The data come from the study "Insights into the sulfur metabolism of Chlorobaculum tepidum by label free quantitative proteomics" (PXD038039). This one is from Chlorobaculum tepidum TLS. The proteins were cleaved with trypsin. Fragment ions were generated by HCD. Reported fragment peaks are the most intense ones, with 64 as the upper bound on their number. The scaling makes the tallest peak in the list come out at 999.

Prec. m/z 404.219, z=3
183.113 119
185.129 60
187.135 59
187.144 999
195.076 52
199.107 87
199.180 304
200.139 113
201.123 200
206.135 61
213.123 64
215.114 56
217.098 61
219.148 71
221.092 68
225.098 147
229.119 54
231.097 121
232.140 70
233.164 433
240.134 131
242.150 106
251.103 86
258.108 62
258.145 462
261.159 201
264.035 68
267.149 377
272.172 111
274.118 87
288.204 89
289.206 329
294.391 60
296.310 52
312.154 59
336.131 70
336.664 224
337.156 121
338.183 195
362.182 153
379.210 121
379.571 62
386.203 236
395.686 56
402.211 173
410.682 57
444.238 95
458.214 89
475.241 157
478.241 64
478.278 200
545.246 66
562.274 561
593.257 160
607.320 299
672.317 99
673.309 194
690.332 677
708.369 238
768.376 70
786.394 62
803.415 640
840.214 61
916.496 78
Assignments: {"267.149": "a2", "336.664": "y5-H2O 2+", "337.156": "y5-NH3 2+", "338.183": "y2", "402.211": "y6 2+", "458.214": "y3-NH3", "475.241": "y3", "545.246": "y4-NH3", "562.274": "y4", "672.317": "y5-H2O", "673.309": "y5-NH3", "690.332": "y5", "786.394": "y6-NH3", "803.415": "y6", "916.496": "y7"}
Best hit: FFILQSHYR (prob. 0.99)
Molecular formula: C59H83N15O13 | Share of listed intensity explained: 35% | Bonds covered: 6 of 8 | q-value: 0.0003 | Organism: Chlorobaculum tepidum | Precursor neutral mass: 1209.635 Da